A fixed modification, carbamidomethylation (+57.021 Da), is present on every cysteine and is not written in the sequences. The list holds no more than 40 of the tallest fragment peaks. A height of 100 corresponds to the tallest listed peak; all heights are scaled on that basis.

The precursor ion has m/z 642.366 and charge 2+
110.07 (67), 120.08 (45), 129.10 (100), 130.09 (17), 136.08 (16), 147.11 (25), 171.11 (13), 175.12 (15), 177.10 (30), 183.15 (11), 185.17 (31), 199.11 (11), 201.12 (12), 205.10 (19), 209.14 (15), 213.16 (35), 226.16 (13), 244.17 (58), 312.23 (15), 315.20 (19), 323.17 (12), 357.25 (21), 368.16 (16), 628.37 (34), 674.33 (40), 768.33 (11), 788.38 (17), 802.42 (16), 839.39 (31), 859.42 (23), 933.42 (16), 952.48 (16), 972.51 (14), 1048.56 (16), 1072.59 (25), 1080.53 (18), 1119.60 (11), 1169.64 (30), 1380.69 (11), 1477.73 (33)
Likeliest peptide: LVVIAGGSDDPLK (confidence 95%)
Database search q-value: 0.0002; Protein: Purine catabolism regulatory protein (pucR6, A0ABY3Z6U3); Species: Streptomyces rimosus; Measured neutral mass: 1282.717 Da; Order taken from the database: L1-V2, G6-D10, P11-L12
Peak annotations: y_1 = 147.11, y_3 = 357.25, y_8 = 788.38, y_9 = 859.42, b_2 = 213.16, b_3 = 312.23, y_1-H2O = 129.10, y_1-NH3 = 130.09, b_12-H2O = 1119.60, a_2 = 185.17

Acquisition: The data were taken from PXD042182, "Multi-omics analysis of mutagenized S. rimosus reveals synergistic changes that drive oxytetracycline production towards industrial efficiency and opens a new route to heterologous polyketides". The specimen is from Streptomyces rimosus subsp. rimosus. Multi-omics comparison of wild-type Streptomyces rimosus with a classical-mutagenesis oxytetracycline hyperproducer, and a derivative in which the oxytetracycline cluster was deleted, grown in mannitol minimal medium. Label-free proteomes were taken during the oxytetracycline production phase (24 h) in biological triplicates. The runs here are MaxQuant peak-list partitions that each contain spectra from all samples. The sample: material: cells. Proteolytic enzyme: trypsin. Source instrument: Q Exactive HF. Fragment peaks have been charge-reduced to 1+ wherever their charge could be determined.